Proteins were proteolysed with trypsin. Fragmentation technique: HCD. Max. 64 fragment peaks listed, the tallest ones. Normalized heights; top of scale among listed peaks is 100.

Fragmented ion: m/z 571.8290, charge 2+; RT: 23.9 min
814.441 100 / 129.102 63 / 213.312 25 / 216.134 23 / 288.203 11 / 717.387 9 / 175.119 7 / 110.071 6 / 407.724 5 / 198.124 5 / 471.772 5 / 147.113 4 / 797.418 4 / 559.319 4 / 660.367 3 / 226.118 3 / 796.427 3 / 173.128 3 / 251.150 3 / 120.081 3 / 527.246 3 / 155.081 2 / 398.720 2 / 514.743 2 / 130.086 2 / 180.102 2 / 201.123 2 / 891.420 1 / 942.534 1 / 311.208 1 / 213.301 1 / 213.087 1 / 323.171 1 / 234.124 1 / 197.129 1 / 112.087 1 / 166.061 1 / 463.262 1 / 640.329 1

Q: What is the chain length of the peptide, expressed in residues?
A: The peptide is 11 residues long.

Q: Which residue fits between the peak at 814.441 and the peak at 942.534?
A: The gap comes to 128.093. The residue that fits is lysine (K), residue mass 128.095.

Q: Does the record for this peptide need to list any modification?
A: No, none.

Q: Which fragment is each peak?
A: imm(R-NH3) (112.087) | int PG (155.081) | a2 (173.128) | y1 (175.119) | int SK-H2O (198.124) | b2 (201.123) | int SK (216.134) | y2 (288.203) | b3-H2O (311.208) | y8-H2O^2 (398.720) | y8^2 (407.724) | y9-NH3^2 (463.262) | y9^2 (471.772) | int PGTAAE (527.246) | y5 (559.319) | y6 (660.367) | y7 (717.387) | y8-H2O (796.427) | y8-NH3 (797.418) | y8 (814.441) | y9 (942.534)

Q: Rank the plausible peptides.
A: LSKPGTAAELR, probability 99%